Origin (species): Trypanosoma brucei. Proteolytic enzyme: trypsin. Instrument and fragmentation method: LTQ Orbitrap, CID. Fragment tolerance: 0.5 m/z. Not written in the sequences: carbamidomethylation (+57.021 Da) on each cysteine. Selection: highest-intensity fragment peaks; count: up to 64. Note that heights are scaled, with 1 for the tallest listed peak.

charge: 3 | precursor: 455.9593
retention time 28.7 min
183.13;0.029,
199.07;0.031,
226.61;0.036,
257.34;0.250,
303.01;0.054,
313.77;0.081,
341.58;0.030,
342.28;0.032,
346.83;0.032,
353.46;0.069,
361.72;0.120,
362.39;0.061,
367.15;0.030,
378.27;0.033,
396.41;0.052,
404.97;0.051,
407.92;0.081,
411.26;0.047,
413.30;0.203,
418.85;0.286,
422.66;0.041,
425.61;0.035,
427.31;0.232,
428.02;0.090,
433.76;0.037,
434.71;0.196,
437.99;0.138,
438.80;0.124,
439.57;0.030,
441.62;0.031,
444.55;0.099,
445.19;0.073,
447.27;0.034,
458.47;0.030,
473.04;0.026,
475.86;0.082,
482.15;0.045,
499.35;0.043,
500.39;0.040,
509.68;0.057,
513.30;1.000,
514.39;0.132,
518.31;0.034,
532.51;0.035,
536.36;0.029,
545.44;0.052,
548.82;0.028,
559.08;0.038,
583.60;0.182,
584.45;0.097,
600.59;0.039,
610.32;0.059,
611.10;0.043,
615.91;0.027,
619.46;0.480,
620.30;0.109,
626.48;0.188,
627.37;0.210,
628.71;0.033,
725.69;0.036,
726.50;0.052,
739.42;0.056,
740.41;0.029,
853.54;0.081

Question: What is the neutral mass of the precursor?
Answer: The value is 1364.856 Da, the product of (m/z − 1.00728) and 3.

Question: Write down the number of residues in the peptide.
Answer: 12 amino acid residues.

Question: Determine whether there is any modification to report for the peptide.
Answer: None to report.

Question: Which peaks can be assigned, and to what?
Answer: b2-NH3 (183.13), y4^2+ (257.34), y5^2+ (313.77), y11^3+ (413.30), b8^2+ (427.31), y7^2+ (434.71), b9^2+ (475.86), b5 (499.35), y4 (513.30), y4 13C (514.39), b10^2+ (532.51), y11^2+ (619.46), y5 (626.48), b6 (627.37), y6 (739.42), b8 (853.54)

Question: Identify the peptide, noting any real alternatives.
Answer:
  KAALDKLLPIQR - very high, 99%

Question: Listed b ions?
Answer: b5, b6, b8, b9 and b10.